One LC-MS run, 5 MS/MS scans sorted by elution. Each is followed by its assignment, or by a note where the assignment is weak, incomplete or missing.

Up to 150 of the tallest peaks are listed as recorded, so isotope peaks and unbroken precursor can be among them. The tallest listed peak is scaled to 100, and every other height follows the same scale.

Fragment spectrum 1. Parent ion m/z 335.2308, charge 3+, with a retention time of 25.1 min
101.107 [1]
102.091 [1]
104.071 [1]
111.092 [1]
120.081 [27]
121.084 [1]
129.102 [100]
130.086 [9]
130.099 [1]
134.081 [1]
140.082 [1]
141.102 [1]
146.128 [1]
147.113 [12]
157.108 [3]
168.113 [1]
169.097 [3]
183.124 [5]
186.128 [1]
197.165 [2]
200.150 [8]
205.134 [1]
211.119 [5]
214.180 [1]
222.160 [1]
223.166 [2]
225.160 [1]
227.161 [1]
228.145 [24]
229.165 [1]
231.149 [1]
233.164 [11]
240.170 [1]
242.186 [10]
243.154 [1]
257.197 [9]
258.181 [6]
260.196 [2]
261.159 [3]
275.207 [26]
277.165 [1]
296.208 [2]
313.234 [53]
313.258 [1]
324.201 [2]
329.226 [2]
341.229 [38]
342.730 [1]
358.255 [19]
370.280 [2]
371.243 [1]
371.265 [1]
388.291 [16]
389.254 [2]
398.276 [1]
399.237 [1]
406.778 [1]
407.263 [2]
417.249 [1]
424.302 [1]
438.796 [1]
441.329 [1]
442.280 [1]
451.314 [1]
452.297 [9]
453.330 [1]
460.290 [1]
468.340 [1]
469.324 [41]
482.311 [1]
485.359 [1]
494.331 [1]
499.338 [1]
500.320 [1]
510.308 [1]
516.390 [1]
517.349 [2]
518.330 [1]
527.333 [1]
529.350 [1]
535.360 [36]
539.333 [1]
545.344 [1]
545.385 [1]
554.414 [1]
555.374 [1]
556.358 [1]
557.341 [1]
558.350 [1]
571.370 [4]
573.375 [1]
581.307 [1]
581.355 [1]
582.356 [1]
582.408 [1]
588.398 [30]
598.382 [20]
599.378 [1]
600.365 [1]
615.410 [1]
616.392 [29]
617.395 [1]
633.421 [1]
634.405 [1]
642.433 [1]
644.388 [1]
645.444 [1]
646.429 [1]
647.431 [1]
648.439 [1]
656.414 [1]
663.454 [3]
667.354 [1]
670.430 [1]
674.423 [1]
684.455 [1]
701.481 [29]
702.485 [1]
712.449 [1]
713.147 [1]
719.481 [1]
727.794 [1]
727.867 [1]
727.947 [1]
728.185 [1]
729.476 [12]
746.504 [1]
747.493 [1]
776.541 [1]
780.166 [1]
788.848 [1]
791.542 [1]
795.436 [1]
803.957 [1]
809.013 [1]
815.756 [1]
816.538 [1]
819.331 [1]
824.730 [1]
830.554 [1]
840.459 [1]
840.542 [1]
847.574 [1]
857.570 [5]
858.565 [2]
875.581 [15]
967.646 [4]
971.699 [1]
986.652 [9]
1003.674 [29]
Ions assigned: y1 +K at 147.113, y2 +K at 275.207, y3 +I at 388.291, y4 +F at 535.360, y5 +K at 663.454, y6 +L at 776.541, y7 +A at 847.574, b2 +RA at 228.145, b3 +L at 341.229, b4 +K at 469.324, b5 +F at 616.392, b6 +I at 729.476, b7 +K at 857.570, y1-H2O at 129.102, y1-NH3 at 130.086, y2-H2O at 257.197, y2-NH3 at 258.181, y3-H2O at 370.280, y3-NH3 at 371.265, y4-H2O at 517.349, y4-NH3 at 518.330, y5-NH3 at 646.429, y7-NH3 at 830.554, b2-NH3 at 211.119, b3-NH3 at 324.201, b4-H2O at 451.314, b4-NH3 at 452.297, b5-H2O at 598.382, b6-NH3 at 712.449, b7-NH3 at 840.542, a2 at 200.150, a3 at 313.234, a4 at 441.329, a5 at 588.398, a6 at 701.481, precursor-H2O 3+ at 329.226, precursor at 1003.674, int. FI-CO at 233.164, int. LK at 242.186, int. FI at 261.159, int. LKF at 389.254, int. ALKF at 460.290, imm(K) at 101.107, imm(F) at 120.081, imm(F) M+1 at 121.084, b5 M+1 at 617.395, y5-NH3 M+1 at 647.431, a6 M+1 at 702.485
ID: RALKFIKK
Confidence: 98%
Precursor mass error: +0.3 ppm; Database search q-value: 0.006; Order not fixed by the main ion series: none

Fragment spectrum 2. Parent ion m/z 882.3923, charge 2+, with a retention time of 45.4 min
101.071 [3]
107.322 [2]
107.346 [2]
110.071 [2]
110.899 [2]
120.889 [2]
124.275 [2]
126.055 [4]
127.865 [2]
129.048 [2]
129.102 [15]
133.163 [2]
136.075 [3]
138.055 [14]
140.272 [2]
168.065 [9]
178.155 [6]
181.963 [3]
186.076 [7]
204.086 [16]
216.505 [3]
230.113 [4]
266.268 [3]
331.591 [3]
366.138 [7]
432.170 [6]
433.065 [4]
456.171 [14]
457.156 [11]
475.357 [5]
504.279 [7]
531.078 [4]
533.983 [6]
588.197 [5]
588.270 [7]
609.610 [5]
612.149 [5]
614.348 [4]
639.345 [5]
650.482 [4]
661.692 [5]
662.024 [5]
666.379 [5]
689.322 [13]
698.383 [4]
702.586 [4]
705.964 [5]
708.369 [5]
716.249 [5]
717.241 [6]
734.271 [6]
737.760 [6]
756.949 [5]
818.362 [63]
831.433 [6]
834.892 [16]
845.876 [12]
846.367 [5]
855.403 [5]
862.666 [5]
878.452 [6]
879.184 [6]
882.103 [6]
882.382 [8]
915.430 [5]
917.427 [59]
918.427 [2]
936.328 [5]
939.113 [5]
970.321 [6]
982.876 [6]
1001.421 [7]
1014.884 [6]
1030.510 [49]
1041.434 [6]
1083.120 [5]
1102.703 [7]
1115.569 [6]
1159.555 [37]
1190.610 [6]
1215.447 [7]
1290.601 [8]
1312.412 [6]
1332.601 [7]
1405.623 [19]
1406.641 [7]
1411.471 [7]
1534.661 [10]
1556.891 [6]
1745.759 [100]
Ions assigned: y5 at 432.170, y6 +R at 588.270, y7 +T at 689.322, y8 +E at 818.362, y9 +V at 917.427, y14 at 1534.661, b2 +QT at 230.113, b11 at 1332.601, a1 at 101.071, y9 M+1 at 918.427
ID: QTQNM(ox)EVVETRPSGDG
Confidence: 80%

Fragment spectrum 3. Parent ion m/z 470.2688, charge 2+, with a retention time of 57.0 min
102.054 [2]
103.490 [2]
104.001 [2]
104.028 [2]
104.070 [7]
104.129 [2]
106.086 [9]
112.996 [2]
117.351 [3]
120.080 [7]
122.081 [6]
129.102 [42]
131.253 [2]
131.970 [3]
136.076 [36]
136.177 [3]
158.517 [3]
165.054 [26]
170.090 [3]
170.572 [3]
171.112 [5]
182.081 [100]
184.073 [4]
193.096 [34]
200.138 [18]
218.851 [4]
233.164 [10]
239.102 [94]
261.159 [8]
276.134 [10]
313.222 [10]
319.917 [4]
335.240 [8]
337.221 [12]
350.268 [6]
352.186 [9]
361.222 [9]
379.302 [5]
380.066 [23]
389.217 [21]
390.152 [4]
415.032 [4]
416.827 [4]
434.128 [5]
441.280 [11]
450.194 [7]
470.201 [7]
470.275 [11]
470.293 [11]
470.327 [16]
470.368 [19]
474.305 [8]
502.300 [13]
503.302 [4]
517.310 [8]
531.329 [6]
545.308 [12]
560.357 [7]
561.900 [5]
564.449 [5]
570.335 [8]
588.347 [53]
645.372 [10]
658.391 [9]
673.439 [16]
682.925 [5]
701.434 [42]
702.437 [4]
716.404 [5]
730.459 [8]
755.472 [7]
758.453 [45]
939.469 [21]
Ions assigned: y1 +Y at 182.081, y2 +G at 239.102, y3 +L at 352.186, b2 +AK at 200.138, b3 +I at 313.222, b5 +GA at 441.280, b6 +F at 588.347, b7 +L at 701.434, b8 +G at 758.453, b6-H2O at 570.335, a6 at 560.357, a7 at 673.439, a8 at 730.459, int. IG at 171.112, int. FL-CO at 233.164, int. FL at 261.159, int. GAF at 276.134, int. IGAF at 389.217, imm(F) at 120.080, imm(Y) at 136.076, b7 M+1 at 702.437
ID: AKIGAFLGY
Confidence: 95%
Precursor mass error: +0.5 ppm; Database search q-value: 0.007; Protein match: Interferon alpha-inducible protein 6 (IFI6, Q6IED8); Order not fixed by the main ion series: A1-K2, G4-A5

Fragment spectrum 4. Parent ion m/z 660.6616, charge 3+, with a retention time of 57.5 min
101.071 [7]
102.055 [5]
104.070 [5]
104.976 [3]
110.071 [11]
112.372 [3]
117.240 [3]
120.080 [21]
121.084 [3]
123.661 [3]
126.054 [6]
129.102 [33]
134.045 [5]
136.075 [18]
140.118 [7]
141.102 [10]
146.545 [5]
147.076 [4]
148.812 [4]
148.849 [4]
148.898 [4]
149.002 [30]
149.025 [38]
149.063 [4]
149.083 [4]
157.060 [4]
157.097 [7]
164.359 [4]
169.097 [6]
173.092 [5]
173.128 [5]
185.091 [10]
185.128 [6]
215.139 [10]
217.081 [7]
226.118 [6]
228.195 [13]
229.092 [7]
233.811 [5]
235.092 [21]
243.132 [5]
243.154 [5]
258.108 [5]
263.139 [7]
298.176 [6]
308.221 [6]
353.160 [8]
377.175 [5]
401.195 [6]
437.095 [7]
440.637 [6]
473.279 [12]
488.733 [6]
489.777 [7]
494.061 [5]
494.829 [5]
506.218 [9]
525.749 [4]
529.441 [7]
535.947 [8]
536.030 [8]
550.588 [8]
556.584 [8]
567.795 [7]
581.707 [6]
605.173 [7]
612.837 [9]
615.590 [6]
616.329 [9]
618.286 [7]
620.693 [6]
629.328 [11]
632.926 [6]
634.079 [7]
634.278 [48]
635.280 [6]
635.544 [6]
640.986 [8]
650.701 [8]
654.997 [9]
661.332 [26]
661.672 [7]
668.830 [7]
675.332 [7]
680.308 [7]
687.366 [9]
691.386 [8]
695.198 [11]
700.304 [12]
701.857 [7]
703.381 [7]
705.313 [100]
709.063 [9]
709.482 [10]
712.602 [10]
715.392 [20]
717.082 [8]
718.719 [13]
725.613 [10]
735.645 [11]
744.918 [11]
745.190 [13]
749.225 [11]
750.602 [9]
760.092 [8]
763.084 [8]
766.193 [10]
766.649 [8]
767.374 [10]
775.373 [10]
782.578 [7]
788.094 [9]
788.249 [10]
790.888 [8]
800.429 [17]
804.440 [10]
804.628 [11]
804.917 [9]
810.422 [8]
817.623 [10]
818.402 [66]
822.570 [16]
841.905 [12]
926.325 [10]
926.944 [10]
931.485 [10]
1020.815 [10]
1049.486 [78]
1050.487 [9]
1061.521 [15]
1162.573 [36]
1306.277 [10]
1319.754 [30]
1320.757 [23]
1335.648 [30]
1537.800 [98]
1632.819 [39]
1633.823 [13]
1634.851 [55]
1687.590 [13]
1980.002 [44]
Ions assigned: y3 +DRS at 377.175, y4 +E at 506.218, y5 +Q at 634.278, y6 +A at 705.313, y6 2+ at 353.160, y7 +L at 818.402, y8 +L at 931.485, b6 at 629.328, b9 +YQE at 1049.486, b10 +L at 1162.573, y7-NH3 2+ at 401.195, b2-H2O at 226.118, b3-H2O 2+ at 149.083, imm(Q) at 101.071, imm(E) at 102.055, imm(Y) at 136.075, y5 M+1 at 635.280, b9 M+1 at 1050.487
ID: DKAQSVYQELLAQEDRS
Confidence: 90%
Precursor mass error: +1.7 ppm; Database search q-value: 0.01; Protein match: Apolipoprotein B (APOB, E1BNR0); Order not fixed by the main ion series: D1-V6, Y7-E9, D15-S17

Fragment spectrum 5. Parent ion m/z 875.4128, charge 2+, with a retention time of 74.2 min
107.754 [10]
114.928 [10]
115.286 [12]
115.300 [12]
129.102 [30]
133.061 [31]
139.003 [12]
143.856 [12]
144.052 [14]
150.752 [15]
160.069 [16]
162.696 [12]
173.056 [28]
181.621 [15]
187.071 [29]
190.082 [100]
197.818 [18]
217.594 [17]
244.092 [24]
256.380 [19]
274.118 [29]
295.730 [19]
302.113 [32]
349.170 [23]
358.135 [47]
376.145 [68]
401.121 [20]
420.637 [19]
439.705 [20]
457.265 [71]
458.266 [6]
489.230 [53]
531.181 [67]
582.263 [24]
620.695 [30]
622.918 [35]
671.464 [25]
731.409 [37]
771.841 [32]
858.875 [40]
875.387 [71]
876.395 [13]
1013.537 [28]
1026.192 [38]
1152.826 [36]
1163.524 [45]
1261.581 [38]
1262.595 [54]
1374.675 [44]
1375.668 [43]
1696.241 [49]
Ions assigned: y1 +N at 133.061, y2 +G at 190.082, y4 +GE at 376.145, y5 +I at 489.230, b2 +DW at 302.113, b4 +ND at 531.181, b10 at 1261.581, b11 +I at 1374.675, y2-NH3 at 173.056, y4-H2O at 358.135, a2 at 274.118, int. GEG at 244.092, b10 M+1 at 1262.595, b11 M+1 at 1375.668
ID: DWNDIKFQDVIGEGN
Confidence: 90%
Precursor mass error: +6.0 ppm; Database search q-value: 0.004; Protein match: Angiopoietin-1 receptor (TEK, Q06807); Order not fixed by the main ion series: D1-W2, N3-D4, I5-V10, G12-E13

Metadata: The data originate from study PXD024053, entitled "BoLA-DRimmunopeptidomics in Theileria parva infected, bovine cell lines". Taxon: Bos taurus. Immunopeptidomics of Theileria parva-infected bovine lymphocyte cell lines with defined BoLA genotypes, to identify parasite peptides presented by BoLA-I and BoLA-DR as candidate T-cell antigens. These runs hold BoLA-DR (ILA-21) eluted peptides from individual cell lines, split into pooled odd and even HPLC fractions. Cell lysis, BoLA-I depletion then BoLA-DR immunoaffinity capture (ILA-21), acid elution, RP-HPLC fractionation with odd/even pooling; nanoLC-MS/MS on PepMap C18, HCD top20 on Orbitrap Fusion Lumos or Q Exactive HF-X. Undigested sample; no protease applied.